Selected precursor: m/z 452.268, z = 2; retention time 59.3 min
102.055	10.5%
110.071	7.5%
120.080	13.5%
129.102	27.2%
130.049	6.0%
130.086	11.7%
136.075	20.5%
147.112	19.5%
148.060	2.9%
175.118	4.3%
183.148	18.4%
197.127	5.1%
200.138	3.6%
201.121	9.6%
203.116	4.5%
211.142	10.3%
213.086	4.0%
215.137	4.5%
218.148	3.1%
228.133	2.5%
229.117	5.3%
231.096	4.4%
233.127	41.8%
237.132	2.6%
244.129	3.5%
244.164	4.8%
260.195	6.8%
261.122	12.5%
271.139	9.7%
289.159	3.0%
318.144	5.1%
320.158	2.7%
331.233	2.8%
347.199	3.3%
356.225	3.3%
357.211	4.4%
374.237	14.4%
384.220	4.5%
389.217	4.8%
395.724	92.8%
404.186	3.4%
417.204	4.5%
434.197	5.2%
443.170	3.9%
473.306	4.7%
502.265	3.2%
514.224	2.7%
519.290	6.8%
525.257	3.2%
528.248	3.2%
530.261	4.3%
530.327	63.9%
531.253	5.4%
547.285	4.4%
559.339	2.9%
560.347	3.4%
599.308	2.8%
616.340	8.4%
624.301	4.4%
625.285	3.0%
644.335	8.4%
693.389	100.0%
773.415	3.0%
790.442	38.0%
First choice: LPYGVNLK, very strong, 99%
Mods: none
Chemical formula: C43H70N10O11
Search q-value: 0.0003
Protein: L,D-transpeptidase family protein (GXM18_26150, A0ABX6JH24)
Protein's organism: Blautia producta
Measured neutral mass: 902.521 Da
Ions assigned: 129.102: y_1-H2O | 130.086: y_1-NH3 | 136.075: imm. Y | 147.112: y_1 | 183.148: a_2 | 200.138: int(NL-CO) | 211.142: b_2 | 228.133: int(NL) | 233.127: int(PY-CO) | 260.195: y_2 | 261.122: int(PY) | 271.139: int(GVN) | 318.144: int(PYG) | 320.158: int(YGV) | 347.199: y_6^2+ | 356.225: y_3-H2O | 357.211: y_3-NH3 | 374.237: y_3 | 384.220: int(GVNL) | 395.724: y_7^2+ | 434.197: int(YGVN) | 473.306: y_4 | 530.327: y_5 | 531.253: int(PYGVN) | 616.340: a_6 | 644.335: b_6 | 693.389: y_6 | 773.415: y_7-NH3 | 790.442: y_7

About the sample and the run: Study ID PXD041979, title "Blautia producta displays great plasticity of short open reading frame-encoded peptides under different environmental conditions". The analysed material came from Blautia producta ATCC 27340 = DSM 2950. Sample conditions: strain: DSM 2950; genome: CP039126; material: cells; time: exponential phase; medium: YCFA; extract: low-molecular-weight fraction, basic depletion (ACN/TEAB). Proteolysis was carried out with trypsin. Fragmentation mode: HCD.